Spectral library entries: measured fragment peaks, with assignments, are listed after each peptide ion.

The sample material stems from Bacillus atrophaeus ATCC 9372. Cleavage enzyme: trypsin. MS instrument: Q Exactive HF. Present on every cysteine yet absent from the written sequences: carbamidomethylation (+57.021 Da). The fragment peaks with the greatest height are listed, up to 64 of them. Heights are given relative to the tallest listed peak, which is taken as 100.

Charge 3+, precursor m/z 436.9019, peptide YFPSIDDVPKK
91.055	4	?
98.984	6	?
106.086	4	?
110.071	7	?
114.091	7	?
120.081	84	immonium F
129.102	36	y1-H2O
130.086	11	y1-NH3
136.075	100	immonium Y
147.112	14	y1
157.097	16	internal PS-CO
159.112	80	?
167.081	6	internal PS-H2O
173.128	8	internal SI-CO
175.119	12	?
185.091	23	internal PS
187.107	22	?
191.117	16	?
201.124	4	internal SI
214.086	5	?
219.112	8	?
226.154	34	internal PK
246.156	19	?
258.143	4	?
267.148	5	?
275.206	7	y2
280.165	6	?
283.108	4	?
283.143	71	a2
285.155	5	?
311.137	8	b2
333.521	5	y9+++
347.194	5	?
354.247	4	y3-H2O
359.204	4	?
372.260	52	y3
379.192	5	?
383.215	16	?
413.201	9	internal PSID
420.725	5	?
452.726	9	?
471.330	14	y4
472.249	10	?
472.325	5	?
490.770	4	y9-H2O++
496.298	6	?
499.778	22	y9++
528.228	20	internal PSIDD
563.817	5	?
569.307	10	?
572.303	5	?
586.351	6	y5
610.340	15	?
671.372	8	?
682.388	4	?
693.378	10	?
701.380	15	y6
717.397	4	?
757.372	6	?
814.469	16	y7
815.463	6	?
840.444	12	?
901.496	27	y8
904.438	6	?
Conf.: 90%

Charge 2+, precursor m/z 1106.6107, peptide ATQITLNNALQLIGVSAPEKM
155.081	14	b2-H2O
215.138	9	internal IT
227.102	18	internal PE
230.114	10	internal TQ
231.095	11	?
242.150	9	internal QI
278.153	28	y2
283.139	46	b3-H2O
301.150	39	b3
325.186	7	internal TQI-H2O
326.170	9	?
330.166	7	?
343.196	8	internal TQI
355.196	47	internal PEK
386.237	7	a4
414.232	17	b4
455.212	10	?
473.224	10	?
479.263	10	?
497.272	22	b5-H2O
504.248	100	y4
514.263	7	?
515.280	17	b5
554.281	7	?
572.296	11	?
575.287	30	y5
610.360	16	b6-H2O
611.341	8	b6-NH3
637.327	7	?
654.353	8	?
662.317	71	y6
727.364	8	?
761.382	12	y7
818.406	100	y8
839.422	9	b8-NH3
840.440	9	?
851.459	7	?
909.468	8	b9-H2O
910.467	15	b9-NH3
927.488	18	b9
931.493	32	y9
1023.558	10	?
1040.562	7	b10
1044.575	27	y10
1045.593	11	?
1046.552	7	?
1155.616	10	y11-NH3
1172.636	26	y11
1214.579	7	?
1264.681	7	b12-NH3
1281.700	8	b12
1285.718	26	y12
1287.706	9	?
1315.649	12	?
1316.170	18	?
1326.660	11	?
1356.753	18	y13
1470.794	22	y14
1584.840	39	y15
1590.753	7	?
1697.924	22	y16
1790.865	8	?
1798.981	29	y17
1912.040	7	y18
Conf.: 90%

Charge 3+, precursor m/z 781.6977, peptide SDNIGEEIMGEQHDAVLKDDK
169.133	13	?
175.071	8	a2
187.071	8	internal GE
197.129	13	?
200.139	23	?
203.066	20	b2
215.138	15	?
226.361	6	?
228.131	5	?
230.077	7	internal DN
262.139	19	y2
299.099	6	b3-H2O
316.115	16	internal GEE
317.108	50	b3
367.161	9	?
377.167	21	y3
384.189	7	?
385.166	7	?
402.196	24	a4
430.194	11	b4
505.261	11	y4
618.348	16	y5
622.295	7	?
646.333	6	?
660.321	32	?
677.832	13	y12++
693.333	14	?
718.416	9	?
743.350	23	y13++
744.339	6	?
772.374	16	?
788.449	10	y7
799.895	16	y14++
864.408	17	y15++
903.465	11	y8
920.452	11	?
928.942	12	y16++
948.445	10	y17-H2O++
957.240	9	?
957.448	100	y17++
1005.484	9	y18-NH3++
1013.997	11	y18++
1014.481	10	?
1020.468	13	?
1040.521	13	y9
1058.511	9	?
1071.517	9	?
1123.521	16	?
1126.456	12	?
1151.549	8	y10-NH3
1296.560	9	?
1354.644	17	y12
1485.696	8	y13
1486.673	9	?
1523.798	10	?
Conf.: 99%

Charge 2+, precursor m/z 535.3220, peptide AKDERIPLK
83.805	5	?
84.081	15	immonium K-NH3
126.320	4	?
129.102	72	y1-H2O
130.086	15	y1-NH3
147.113	26	y1
149.045	7	?
152.005	4	?
167.056	14	?
183.150	4	?
200.140	12	b2
223.063	6	?
239.095	10	?
243.098	3	?
250.538	4	?
281.052	14	?
292.704	4	?
299.061	100	?
315.169	6	b3
344.974	6	?
357.250	12	y3
359.027	16	?
378.242	5	y6++
387.771	4	?
405.727	13	b7++
415.036	30	?
415.177	4	?
448.272	12	?
462.267	7	b8++
466.148	4	?
499.802	7	y8++
503.104	7	?
526.315	5	p-H2O++
526.815	9	p-NH3++
600.312	10	b5
685.403	5	a6
713.395	12	b6
755.475	13	y6
852.506	5	y7-H2O
870.501	36	y7
923.535	17	b8
Conf.: 99%